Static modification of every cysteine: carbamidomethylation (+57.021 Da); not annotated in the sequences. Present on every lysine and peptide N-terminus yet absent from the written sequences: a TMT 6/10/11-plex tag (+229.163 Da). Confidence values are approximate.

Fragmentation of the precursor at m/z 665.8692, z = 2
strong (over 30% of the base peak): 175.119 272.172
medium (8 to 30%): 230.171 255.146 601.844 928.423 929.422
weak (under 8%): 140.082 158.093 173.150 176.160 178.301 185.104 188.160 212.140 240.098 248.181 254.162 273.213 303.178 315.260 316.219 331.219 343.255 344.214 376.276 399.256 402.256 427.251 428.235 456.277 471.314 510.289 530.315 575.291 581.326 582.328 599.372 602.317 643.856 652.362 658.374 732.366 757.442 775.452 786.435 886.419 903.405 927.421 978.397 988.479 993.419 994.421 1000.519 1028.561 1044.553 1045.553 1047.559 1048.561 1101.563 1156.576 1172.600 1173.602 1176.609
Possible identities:
1) IQQTGNTSPR - more likely than not
2) TAQQQLEQR - less likely
Ion assignments, assuming the first: 158.093 [y1-17], 175.119 [y1], 230.171 [cleaved tag], 254.162 [y2-18], 255.146 [y2-17], 272.172 [y2], 315.260 [a1], 343.255 [b1], 471.314 [b2], 599.372 [b3], 732.366 [y7], 757.442 [b5], 988.479 [y9]

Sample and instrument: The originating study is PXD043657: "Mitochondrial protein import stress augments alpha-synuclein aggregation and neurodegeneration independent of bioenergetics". Species: Mus musculus. Conditions of this sample: material: spinal cord, Triton X-100 insoluble fraction; extract: 0.5% Triton X-100 insoluble fraction. Digestion was done with trypsin. MS used: Orbitrap Fusion Lumos.